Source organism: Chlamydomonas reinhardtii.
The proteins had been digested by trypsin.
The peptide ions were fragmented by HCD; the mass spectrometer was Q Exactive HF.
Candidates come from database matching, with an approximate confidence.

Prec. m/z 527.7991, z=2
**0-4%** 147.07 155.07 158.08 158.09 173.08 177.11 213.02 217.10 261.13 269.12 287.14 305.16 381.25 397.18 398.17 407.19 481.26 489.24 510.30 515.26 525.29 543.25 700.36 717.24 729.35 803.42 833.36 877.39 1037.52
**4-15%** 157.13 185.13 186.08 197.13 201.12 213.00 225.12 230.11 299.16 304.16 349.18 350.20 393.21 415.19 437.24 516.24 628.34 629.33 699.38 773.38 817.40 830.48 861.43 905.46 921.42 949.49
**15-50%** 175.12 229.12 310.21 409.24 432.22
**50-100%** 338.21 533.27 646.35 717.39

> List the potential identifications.
[-17.0265]-QLLALTQER
Match confidence: 99%

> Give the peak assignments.
157.13 [int(LA-CO)] | 158.09 [y1-NH3] | 175.12 [y1] | 185.13 [int(LA)] | 197.13 [a2] | 225.12 [b2] | 230.11 [int(TQ)] | 287.14 [y2-NH3] | 304.16 [y2] | 310.21 [a3] | 338.21 [b3] | 350.20 [y6-H2O^2+] | 381.25 [a4] | 409.24 [b4] | 415.19 [y3-NH3] | 432.22 [y3] | 515.26 [y4-H2O] | 516.24 [y4-NH3] | 533.27 [y4] | 628.34 [y5-H2O] | 646.35 [y5] | 699.38 [y6-H2O] | 700.36 [y6-NH3] | 717.39 [y6] | 830.48 [y7]

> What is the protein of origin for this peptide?
Aspartate aminotransferase (CHLRE_09g387726v5, A8J129), residues 224 to 232.

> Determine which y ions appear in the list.
y1, y2, y3, y4, y5, y6 and y7.

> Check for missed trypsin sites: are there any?
None present.

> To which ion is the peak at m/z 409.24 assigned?
m/z 409.24 is due to b4, that is, the first 4 residues (QLLA), charge 1+.